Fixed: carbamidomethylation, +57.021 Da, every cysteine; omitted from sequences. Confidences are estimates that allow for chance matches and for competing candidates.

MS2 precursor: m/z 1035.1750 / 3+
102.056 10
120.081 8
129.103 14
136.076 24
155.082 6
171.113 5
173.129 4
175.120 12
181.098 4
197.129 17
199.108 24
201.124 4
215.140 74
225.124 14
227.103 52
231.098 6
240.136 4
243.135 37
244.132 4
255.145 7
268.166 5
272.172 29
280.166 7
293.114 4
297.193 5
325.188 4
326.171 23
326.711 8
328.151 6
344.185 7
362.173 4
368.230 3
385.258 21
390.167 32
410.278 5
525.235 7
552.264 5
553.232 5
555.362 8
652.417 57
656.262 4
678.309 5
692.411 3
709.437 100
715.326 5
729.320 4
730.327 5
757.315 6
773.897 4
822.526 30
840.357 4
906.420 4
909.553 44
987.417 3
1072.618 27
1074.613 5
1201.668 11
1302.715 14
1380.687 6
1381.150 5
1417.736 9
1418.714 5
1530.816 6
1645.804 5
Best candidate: ELTPEYYGFTEKDLDTEYSLGPGILPR (near certain, 99%)
Molecular formula: C142H211N31O47; Precursor error: -1.3 ppm; Explained intensity: 86%; Backbone bonds with an ion: 15 of 26; Precursor neutral mass: 3102.503 Da; Stretches of unproven order: E1-L2, P4-D13, G23-I24
Interpreted peaks: 102.056: a1; 120.081: imm F; 136.076: imm Y; 155.082: int. GP; 171.113: int. LG; 173.129: int. SL-CO; 175.120: y1; 181.098: int. TP-H2O; 199.108: int. TP; 201.124: int. SL; 215.140: a2; 225.124: b2-H2O; 227.103: int. PE; 231.098: int. TE; 243.135: b2; 244.132: int. KD; 255.145: y2-NH3; 268.166: int. LGP; 272.172: y2; 293.114: int. EY; 325.188: int. LGPG; 326.171: b3-H2O; 326.711: y6^2; 328.151: int. TPE; 344.185: b3; 368.230: y3-NH3; 385.258: y3; 390.167: int. PEY; 552.264: b5-H2O; 553.232: int. PEYY; 555.362: y5; 652.417: y6; 692.411: y7-NH3; 709.437: y7; 715.326: b6-H2O; 822.526: y8; 909.553: y9; 1072.618: y10; 1201.668: y11; 1302.715: y12; 1380.687: y24^2; 1417.736: y13; 1530.816: y14

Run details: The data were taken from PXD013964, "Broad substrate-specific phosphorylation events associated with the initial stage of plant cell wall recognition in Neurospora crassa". Organism(s): Neurospora crassa. The sample: strain: FGSC 2489; genotype: wild type; medium: Vogel's salts, pre-grown on 2% sucrose; treatment: D-xylose; dose: 2 mM; time: 2 minute. Protease for the digest: trypsin. Spectra from Q Exactive.